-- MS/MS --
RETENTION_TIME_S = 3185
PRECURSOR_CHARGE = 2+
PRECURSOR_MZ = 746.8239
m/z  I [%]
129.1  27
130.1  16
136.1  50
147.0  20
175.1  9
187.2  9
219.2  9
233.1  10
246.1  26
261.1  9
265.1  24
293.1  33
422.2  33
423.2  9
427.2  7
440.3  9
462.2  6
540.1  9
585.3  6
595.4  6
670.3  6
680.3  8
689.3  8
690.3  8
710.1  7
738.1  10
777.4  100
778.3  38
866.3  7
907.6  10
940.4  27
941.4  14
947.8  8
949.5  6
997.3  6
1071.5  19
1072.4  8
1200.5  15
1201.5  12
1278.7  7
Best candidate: YEEMYPAFTDAR
How sure: 0.99
Next best: none close
Modifications: none
Theoretical neutral mass: 1491.6340 Da
Mass error: -0.5 ppm
Explained intensity: 61%
Bond coverage: 8 of 11
Taxon: Xenopus laevis
Order not shown by the fragments: Y1-E2, A7-F8, T9-D10
Peak annotations:
777.4: y7
778.3: y7 isotope
422.2: b3
293.1: b2
940.4: y8
246.1: y2
265.1: a2
1071.5: y9
1200.5: y10
941.4: y8 isotope
1201.5: y10 isotope
738.1: parent-H2O(2+)
175.1: y1
423.2: b3 isotope
1072.4: y9 isotope
680.3: y6
866.3: b7-H2O
462.2: y4

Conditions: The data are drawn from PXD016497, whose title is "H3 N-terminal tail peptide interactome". Source species: Xenopus laevis. Experimental condition: material: egg extract; extract: biotinylated H3.3 N-terminal tail peptide pull-down, streptavidin beads. Digested with trypsin. For these measurements the instrument was Orbitrap Fusion and fragmentation was done by HCD. Fragment tolerance: 0.5 m/z.